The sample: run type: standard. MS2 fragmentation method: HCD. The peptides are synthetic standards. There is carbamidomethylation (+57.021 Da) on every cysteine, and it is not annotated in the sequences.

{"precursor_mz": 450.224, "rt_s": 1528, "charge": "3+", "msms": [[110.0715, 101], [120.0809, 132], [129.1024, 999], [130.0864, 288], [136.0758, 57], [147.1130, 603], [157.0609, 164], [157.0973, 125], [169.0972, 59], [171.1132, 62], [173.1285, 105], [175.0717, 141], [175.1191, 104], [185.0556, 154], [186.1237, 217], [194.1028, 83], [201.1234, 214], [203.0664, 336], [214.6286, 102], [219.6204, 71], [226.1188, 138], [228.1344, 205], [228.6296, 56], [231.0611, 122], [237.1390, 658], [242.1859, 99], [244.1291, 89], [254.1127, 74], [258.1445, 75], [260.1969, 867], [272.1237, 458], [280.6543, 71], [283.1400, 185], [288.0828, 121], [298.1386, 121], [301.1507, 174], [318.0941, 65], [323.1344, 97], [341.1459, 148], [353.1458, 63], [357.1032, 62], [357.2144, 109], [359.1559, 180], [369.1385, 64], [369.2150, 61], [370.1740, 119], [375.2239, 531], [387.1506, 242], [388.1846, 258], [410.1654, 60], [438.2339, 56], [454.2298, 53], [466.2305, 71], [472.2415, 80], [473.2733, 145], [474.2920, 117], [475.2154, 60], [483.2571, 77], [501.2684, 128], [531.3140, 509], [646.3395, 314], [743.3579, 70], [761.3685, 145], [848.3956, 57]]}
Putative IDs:
1. GKDSLSDDGVDLK | near certain, 99%
Formula: C55H93N15O24
Monoisotopic mass: 1347.6518 Da
Bond coverage: 11 of 12
Stretches of unproven order: G1-K2
Matched peaks: 129.1024: y1-H2O, 130.0864: y1-NH3, 147.1130: y1, 157.0973: internal GV, 169.0972: b2-NH3, 173.1285: internal SL-CO, 175.0717: internal DS-CO, 185.0556: internal DS-H2O, 186.1237: b2, 201.1234: internal SL, 203.0664: internal DS, 231.0611: internal DD, 242.1859: y2-H2O, 244.1291: internal KD, 260.1969: y2, 272.1237: internal DGV, 283.1400: b3-H2O, 288.0828: internal DDG, 301.1507: b3, 318.0941: internal SDD, 357.2144: y3-H2O, 370.1740: b4-H2O, 375.2239: y3, 387.1506: internal DDGV, 388.1846: b4, 472.2415: y9-H2O++, 473.2733: a5, 474.2920: y4, 483.2571: b5-H2O, 501.2684: b5, 531.3140: y5, 646.3395: y6, 743.3579: y7-H2O, 761.3685: y7, 848.3956: y8